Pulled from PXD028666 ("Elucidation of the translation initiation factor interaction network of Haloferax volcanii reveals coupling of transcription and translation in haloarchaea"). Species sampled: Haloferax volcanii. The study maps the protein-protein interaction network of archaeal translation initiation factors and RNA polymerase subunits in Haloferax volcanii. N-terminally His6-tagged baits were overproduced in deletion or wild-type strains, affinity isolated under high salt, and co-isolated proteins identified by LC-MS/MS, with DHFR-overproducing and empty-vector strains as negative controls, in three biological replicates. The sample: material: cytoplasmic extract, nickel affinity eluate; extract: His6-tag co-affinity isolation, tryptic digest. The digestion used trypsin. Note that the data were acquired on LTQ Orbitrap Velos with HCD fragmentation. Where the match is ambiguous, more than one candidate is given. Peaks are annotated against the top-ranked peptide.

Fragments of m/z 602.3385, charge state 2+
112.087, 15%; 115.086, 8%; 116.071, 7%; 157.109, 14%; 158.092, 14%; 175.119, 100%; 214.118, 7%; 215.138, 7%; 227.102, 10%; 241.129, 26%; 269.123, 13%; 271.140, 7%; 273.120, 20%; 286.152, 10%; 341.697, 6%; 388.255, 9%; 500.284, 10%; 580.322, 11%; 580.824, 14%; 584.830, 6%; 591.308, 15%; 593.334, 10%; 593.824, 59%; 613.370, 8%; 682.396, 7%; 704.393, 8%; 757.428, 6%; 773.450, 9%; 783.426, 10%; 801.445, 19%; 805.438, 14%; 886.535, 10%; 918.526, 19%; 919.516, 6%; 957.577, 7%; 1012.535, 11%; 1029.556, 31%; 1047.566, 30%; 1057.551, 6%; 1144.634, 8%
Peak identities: 112.087 = immonium R-NH3, 157.109 = y_1-H2O, 158.092 = y_1-NH3, 175.119 = y_1, 215.138 = LT internal, 269.123 = b_2-NH3, 273.120 = y_2-NH3, 286.152 = b_2, 341.697 = b_6-H2O++, 500.284 = b_4, 591.308 = y_5, 593.334 = precursor-H2O++, 593.824 = precursor-NH3++, 613.370 = b_5, 704.393 = y_6, 773.450 = a_7, 801.445 = b_7, 805.438 = y_7, 918.526 = y_8, 1012.535 = b_9-NH3, 1029.556 = b_9, 1047.566 = y_9
Potential peptides:
* RELTLSTIDR 0.99
Calculated monoisotopic mass: 1202.6619 Da
Mass error: +0.5 ppm
Intensity explained: 73%
Cleavages seen: 7 of 9
Residues whose order the peaks leave open: S6-T7, I8-D9